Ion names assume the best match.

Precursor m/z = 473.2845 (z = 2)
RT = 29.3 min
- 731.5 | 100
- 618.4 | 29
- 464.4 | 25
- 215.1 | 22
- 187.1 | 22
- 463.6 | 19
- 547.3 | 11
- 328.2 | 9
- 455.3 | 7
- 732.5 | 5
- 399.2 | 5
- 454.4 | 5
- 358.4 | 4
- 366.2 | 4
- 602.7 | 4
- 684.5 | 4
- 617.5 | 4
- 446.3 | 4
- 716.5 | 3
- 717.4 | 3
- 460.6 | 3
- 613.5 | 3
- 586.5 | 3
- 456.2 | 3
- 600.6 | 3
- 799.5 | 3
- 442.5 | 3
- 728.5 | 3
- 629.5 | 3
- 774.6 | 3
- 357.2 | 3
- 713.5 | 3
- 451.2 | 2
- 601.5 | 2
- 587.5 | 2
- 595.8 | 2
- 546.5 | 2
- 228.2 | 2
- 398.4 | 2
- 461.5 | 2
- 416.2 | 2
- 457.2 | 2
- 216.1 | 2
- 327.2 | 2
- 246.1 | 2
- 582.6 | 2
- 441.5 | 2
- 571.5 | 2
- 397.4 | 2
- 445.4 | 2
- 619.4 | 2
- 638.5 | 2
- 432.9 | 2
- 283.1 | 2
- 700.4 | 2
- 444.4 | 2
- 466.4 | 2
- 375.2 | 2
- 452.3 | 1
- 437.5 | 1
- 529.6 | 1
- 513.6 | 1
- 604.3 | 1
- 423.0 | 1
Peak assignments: y4 = 446.3, y5 = 547.3, y6 = 618.4, y7 = 731.5, y7²⁺ = 366.2, b2 = 215.1, b3 = 328.2, b4 = 399.2, b8 = 799.5, y2-H2O = 228.2, y7-H2O = 713.5, a2 = 187.1, p-H2O²⁺ = 464.4, y6 iso1 = 619.4, y7 iso1 = 732.5
Putative peptide: TLLATAEVK, 99%
Chemical formula: C42H76N10O14
Monoisotopic mass: 944.5542 Da
Mass error: +0.2 ppm
Intensity explained: 65%
Bond coverage: 5 of 8
Measured neutral mass: 944.554 Da
Order taken from the database: T1-L2, A6-V8

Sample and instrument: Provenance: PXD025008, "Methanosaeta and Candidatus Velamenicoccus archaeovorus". Sample conditions: run type: fraction series; organism: Methanosaeta and Candidatus Velamenicoccus archaeovorus (enrichment culture); material: cells; medium: methanogenic medium with limonene as carbon source; fraction: gel slice 10. Proteins were proteolysed with trypsin. Fragmentation was carried out by CID, with LTQ Orbitrap Velos as the instrument. MS2 resolution: low (0.5 m/z tolerance).